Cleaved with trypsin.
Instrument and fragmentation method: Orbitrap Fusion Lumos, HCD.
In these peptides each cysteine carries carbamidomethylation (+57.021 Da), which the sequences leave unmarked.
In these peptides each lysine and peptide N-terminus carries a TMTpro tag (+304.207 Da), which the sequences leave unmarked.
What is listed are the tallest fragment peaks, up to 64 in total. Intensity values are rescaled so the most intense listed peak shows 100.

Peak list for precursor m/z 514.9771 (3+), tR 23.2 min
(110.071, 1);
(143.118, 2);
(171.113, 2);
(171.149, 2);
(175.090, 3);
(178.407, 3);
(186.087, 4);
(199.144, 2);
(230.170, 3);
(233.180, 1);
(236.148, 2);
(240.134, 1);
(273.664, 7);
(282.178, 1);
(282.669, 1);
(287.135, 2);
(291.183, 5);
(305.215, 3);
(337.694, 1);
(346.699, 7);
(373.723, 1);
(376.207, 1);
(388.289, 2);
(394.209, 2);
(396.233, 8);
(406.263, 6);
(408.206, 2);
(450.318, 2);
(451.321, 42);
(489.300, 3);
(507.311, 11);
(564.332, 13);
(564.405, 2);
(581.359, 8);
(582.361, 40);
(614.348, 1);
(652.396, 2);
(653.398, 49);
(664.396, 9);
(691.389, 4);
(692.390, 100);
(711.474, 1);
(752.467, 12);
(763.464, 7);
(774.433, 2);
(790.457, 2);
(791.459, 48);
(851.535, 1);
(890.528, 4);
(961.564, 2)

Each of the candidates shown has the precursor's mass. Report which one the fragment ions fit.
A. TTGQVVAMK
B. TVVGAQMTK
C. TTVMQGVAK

Answer A: TTGQVVAMK. Matched b and y ions per candidate: 12 for A, 2 for B and 3 for C.

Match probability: 0.99
What each peak is:
143.118: internal VA-28
171.113: internal VA
171.149: internal VV-28
186.087: internal GQ
199.144: internal VV
287.135: internal TGQ
305.215: cleaved tag
406.263: b1
451.321: y1
489.300: b2-18
507.311: b2
564.332: b3
582.361: y2
653.398: y3
664.396: a4
692.390: b4
752.467: y4
763.464: a5
774.433: b5-17
791.459: b5
851.535: y5
890.528: b6
961.564: b7